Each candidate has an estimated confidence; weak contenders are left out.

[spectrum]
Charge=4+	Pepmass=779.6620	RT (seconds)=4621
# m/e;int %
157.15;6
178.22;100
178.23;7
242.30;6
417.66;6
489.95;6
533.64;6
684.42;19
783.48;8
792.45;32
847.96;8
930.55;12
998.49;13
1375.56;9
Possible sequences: {"KYGGPPPDSVYSGVQPGIGTEVFVGK[+114.0429]IPR": 0.60}
Precursor neutral mass: 3114.619 Da
Peaks accounted for: {"y14^2": 792.45, "y5": 684.42, "b10": 998.49, "y7": 930.55, "y6": 783.48, "y15-NH3^2": 847.96}

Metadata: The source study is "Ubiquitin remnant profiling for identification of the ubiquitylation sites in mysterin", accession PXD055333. Species: Homo sapiens. The sample: strain: HEK293T; material: cells; genotype: mysterin ATPase mutant (K2426A/K2775A) overexpression; extract: K-ε-GG ubiquitin remnant peptide enrichment. Digest: trypsin. The instrument in this experiment was Orbitrap Fusion Lumos; ions were fragmented by HCD.